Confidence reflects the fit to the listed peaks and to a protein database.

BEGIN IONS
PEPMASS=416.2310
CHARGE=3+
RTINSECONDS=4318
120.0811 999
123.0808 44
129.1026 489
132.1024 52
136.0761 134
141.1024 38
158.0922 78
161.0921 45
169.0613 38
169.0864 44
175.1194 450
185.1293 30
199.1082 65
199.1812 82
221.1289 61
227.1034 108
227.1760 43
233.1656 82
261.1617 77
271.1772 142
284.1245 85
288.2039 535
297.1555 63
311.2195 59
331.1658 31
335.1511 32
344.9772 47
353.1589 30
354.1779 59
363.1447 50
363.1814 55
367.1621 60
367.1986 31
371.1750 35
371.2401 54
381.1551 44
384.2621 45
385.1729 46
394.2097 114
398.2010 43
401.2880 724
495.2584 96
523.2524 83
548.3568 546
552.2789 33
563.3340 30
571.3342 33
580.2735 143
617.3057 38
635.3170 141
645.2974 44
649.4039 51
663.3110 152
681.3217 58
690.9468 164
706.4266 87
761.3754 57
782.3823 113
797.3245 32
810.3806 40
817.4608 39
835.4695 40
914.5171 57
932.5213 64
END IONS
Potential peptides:
1. EGKPEGTFLLR | near certain, 99%
PTMs: none
Calculated mass: 1245.6717 Da
Precursor mass error: -0.5 ppm
Matched intensity: 66%
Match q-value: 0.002
Precursor neutral mass: 1245.671 Da
Order not shown by the fragments: E1-K3
Interpreted peaks:
y1 +R 175.1194
y2 +L 288.2039
y3 +L 401.2880
y4 +F 548.3568
y5 +T 649.4039
y6 +G 706.4266
y7 +E 835.4695
y8 +P 932.5213
y1-17 158.0922
y2-17 271.1772
y3-17 384.2621
y7-18 817.4608
y8-18 914.5171
b2-18 169.0613
b3-18 297.1555
b4-18 394.2097
b5-18 523.2524
b6-18 580.2735
b7-18 681.3217
PE-28 internal 199.1082
LL-28 internal 199.1812
PE internal 227.1034
LL internal 227.1760
FL-28 internal 233.1656
FL internal 261.1617
PEG internal 284.1245
PEGT internal 385.1729
Imm-F 120.0811

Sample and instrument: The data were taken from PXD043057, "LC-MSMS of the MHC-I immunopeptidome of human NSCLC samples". Sample from Homo sapiens. Recorded for this sample: material: lung tumor tissue; clinical group: non-small cell lung carcinoma; extract: MHC class I immunoprecipitation (W6/32), eluted peptides. No protease was used to prepare these peptides. For these measurements the instrument was orbitrap.